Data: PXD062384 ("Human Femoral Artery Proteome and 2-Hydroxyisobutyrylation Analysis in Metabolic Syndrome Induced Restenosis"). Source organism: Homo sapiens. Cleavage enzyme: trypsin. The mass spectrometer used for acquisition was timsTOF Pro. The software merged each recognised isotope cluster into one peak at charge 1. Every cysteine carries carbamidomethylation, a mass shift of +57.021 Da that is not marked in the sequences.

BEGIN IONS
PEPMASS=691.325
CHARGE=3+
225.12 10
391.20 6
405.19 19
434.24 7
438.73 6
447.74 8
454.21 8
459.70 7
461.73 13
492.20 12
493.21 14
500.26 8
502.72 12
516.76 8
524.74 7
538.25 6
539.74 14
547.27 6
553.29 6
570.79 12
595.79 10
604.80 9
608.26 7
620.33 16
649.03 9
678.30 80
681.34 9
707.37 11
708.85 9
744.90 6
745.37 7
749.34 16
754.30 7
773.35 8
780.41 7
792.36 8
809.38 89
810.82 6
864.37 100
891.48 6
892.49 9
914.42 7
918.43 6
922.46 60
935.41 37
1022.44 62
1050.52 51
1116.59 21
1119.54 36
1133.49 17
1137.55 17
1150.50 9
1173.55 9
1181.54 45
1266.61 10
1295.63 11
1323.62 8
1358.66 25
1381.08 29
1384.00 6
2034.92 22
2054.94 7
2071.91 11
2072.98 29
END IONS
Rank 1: IHVSDQELQSAN[Deamidated]ASVDDSR (prob. 90%)
PTMs: deamidation on N12
Chemical formula: C83H134N26O36
Monoisotopic mass: 2070.9454 Da
Cleavages seen: 8 of 18
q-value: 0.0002
Species: Homo sapiens
Residues whose order the peaks leave open: I1-E7, S14-V15, D16-R19
Matched peaks:
y4+ 492.20
y6+ 678.30
y7+ 749.34
y8+ 864.37
y9+ 935.41
y10+ 1022.44
y11+ 1150.50
b7+ 809.38
b7++ 405.19
b8+ 922.46
b8++ 461.73
b9+ 1050.52
b10+ 1137.55
b11++ 604.80
b12+ 1323.62
y10-H2O++ 502.72
b7-NH3+ 792.36
b9-H2O++ 516.76
b10-H2O+ 1119.54
b11-H2O++ 595.79
a12+ 1295.63